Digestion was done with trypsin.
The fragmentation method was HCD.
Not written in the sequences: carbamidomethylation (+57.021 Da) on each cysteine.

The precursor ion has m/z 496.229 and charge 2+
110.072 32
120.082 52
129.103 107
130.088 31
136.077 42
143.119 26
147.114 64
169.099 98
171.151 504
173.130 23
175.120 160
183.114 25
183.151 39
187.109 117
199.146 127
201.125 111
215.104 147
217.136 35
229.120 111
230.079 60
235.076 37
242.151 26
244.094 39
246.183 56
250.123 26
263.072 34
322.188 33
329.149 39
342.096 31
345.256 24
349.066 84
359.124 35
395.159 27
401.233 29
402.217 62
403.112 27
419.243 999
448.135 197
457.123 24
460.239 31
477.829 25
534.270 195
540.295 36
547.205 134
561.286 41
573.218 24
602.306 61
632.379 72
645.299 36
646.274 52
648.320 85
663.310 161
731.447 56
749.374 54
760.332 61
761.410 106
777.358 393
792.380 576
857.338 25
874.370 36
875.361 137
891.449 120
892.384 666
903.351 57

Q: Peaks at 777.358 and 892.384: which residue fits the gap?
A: A residue mass of 115.027, that of asparagine (N) with deamidation, matches the observed gap of 115.026.

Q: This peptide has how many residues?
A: Residues: 8.

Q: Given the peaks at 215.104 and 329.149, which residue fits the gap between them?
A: With a residue mass of 114.043, asparagine (N) matches the gap of 114.045.

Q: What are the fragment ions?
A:
120.08 imm F
175.12 y1
187.11 a2
215.10 b2
230.08 internal N(deam)N
244.09 internal NE
322.19 y2
329.15 b3
359.12 internal N(deam)NE
401.23 y3-H2O
402.22 y3-NH3
419.24 y3
534.27 y4
573.22 b5
645.30 y5-H2O
663.31 y5
760.33 y6-NH3
777.36 y6
874.37 y7-H2O
875.36 y7-NH3
892.38 y7

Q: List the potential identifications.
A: VN(deam)NEDPFR (almost certain)

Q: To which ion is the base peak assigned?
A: The peak at m/z 419.243 is the ion y3, which here means the last 3 residues (PFR), charge 1+.

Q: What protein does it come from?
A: Epidermal growth factor receptor substrate 15 (EPS15, P42566), residues 733 to 740.

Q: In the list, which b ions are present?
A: b2, b3 and b5.

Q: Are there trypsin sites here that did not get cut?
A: None present.